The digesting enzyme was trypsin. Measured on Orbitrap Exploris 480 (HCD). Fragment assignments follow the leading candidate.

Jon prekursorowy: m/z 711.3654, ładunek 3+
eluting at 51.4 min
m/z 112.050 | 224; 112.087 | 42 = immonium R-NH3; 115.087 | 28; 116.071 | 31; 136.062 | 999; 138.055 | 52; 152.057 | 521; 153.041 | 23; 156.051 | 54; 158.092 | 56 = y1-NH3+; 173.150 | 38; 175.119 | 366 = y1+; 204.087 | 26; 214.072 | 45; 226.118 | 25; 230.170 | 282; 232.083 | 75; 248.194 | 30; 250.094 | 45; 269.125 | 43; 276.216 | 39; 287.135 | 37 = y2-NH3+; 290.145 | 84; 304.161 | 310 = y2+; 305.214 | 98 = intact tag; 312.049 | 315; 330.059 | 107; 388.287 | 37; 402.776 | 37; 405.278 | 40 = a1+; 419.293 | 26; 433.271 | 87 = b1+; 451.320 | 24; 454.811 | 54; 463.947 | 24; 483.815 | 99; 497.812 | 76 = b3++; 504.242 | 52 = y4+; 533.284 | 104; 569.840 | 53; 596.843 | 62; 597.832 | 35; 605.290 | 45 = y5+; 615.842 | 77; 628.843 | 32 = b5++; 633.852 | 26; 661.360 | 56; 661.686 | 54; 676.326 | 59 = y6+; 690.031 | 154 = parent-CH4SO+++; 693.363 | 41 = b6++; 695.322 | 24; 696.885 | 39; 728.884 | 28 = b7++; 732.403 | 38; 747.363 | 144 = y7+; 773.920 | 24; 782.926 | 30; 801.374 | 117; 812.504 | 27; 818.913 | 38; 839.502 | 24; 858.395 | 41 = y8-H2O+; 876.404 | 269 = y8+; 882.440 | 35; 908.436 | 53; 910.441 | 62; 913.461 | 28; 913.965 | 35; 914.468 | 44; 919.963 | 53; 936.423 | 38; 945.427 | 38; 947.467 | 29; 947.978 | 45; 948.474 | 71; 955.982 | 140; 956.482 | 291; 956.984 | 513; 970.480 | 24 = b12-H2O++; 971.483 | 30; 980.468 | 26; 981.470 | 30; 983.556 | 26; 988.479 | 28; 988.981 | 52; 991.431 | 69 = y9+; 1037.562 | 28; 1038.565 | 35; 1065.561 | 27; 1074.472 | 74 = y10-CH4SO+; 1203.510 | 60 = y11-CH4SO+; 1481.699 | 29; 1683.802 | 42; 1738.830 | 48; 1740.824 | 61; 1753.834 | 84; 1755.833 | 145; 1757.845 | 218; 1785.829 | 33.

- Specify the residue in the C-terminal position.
  Arginine, i.e. R.

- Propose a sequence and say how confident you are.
  1. [+304.2071]-QK[+304.2071]EM[+15.9949]DEAATAEER: 0.99

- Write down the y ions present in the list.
  y1, y2, y4, y5, y6, y7, y8 and y9.

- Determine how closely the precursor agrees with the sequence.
  The mass error is +1.5 ppm, as the calculated m/z is 711.3644.